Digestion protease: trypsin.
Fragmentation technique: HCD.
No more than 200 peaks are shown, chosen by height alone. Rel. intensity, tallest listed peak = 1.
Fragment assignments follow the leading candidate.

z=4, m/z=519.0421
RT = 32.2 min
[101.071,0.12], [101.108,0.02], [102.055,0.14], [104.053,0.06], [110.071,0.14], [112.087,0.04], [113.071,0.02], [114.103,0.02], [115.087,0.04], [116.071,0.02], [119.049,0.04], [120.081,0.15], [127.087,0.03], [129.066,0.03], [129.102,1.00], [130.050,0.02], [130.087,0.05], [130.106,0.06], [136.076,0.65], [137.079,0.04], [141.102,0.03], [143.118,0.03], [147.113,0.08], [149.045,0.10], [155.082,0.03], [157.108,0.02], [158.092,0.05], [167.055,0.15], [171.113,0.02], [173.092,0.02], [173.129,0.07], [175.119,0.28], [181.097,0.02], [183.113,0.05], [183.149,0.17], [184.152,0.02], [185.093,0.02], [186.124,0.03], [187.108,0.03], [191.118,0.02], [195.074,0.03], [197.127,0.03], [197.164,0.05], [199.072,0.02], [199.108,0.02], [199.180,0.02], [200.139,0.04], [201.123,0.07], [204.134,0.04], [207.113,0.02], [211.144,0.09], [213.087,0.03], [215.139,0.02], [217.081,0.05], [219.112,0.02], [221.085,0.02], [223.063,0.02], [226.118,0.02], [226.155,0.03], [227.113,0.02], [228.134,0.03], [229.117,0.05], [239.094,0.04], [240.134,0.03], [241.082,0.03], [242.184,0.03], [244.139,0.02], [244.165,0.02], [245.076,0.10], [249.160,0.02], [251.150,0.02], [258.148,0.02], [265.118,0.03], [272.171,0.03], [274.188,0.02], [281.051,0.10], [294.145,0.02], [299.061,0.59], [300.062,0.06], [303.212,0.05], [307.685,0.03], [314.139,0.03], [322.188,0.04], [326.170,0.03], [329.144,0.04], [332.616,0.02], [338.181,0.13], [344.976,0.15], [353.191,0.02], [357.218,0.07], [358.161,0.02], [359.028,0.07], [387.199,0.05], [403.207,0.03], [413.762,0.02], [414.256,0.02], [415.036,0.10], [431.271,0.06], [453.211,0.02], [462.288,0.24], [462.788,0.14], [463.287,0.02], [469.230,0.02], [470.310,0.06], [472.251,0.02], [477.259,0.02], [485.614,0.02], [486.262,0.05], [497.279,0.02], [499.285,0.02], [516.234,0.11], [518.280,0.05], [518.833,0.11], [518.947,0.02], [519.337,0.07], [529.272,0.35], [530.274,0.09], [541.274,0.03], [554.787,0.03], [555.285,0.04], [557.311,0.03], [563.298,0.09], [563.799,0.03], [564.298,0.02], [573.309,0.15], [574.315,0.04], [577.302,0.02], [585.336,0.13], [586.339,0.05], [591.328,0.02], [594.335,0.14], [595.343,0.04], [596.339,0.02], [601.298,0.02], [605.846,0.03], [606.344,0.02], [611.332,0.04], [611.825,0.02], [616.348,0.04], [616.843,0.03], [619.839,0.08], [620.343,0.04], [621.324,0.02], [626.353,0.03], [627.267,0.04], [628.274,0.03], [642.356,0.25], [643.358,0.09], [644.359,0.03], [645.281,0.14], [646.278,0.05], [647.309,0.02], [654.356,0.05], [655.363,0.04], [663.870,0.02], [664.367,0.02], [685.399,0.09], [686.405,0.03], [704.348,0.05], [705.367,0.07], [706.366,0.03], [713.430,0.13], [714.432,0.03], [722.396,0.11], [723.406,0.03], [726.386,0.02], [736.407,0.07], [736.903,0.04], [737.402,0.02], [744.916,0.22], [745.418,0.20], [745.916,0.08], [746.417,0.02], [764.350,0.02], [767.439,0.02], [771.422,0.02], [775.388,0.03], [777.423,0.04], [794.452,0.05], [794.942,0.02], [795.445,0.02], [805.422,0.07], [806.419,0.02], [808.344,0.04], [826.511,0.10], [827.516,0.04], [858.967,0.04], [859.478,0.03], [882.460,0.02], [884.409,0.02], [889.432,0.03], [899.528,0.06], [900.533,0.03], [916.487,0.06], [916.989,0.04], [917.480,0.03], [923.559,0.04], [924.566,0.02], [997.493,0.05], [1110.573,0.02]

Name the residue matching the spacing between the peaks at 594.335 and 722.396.
The observed gap, 128.061, agrees with the residue mass of glutamine (Q), 128.059.

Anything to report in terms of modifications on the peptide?
No.

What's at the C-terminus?
R = arginine.

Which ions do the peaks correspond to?
175.119 → y1 +R
303.212 → y2 +K
431.271 → y3 +Q
594.335 → y4 +Y
722.396 → y5 +Q
744.916 → y12^2
794.452 → y13^2 +V
858.967 → y14^2 +E
916.487 → y15^2 +D
611.332 → y15^3
242.184 → b2 +KI
357.218 → b3 +D
486.262 → b4 +E
563.298 → b10^2
619.839 → b11^2 +L
157.108 → y1-H2O
158.092 → y1-NH3
577.302 → y4-NH3
705.367 → y5-NH3
353.191 → y5-NH3^2
736.407 → y12-NH3^2
469.230 → b4-NH3
664.367 → b6-H2O
554.787 → b10-NH3^2
101.108 → a1
326.170 → internal EVP
358.161 → internal IDE
541.274 → internal PSRAE
654.356 → internal PSRAEL
101.071 → imm Q
102.055 → imm E
112.087 → imm R-NH3
136.076 → imm Y
137.079 → imm Y iso1
555.285 → b10-NH3^2 iso1
563.799 → b10^2 iso1
564.298 → b10^2 iso2
595.343 → y4 iso1
620.343 → b11^2 iso1
655.363 → internal PSRAEL iso1
706.366 → y5-NH3 iso1
723.406 → y5 iso1
736.903 → y12-NH3^2 iso1
737.402 → y12-NH3^2 iso2
745.418 → y12^2 iso1
745.916 → y12^2 iso2
746.417 → y12^2 iso3
916.989 → y15^2 iso1

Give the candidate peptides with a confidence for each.
KIDEVPSRAELIQYQKR (0.99)
Looks chimeric with: IPLKDVVPR, 2+, precursor 518.83. Ions: b2 211.144, y2 272.171, y4 470.310, y5 585.336, y6 713.430, y7 826.511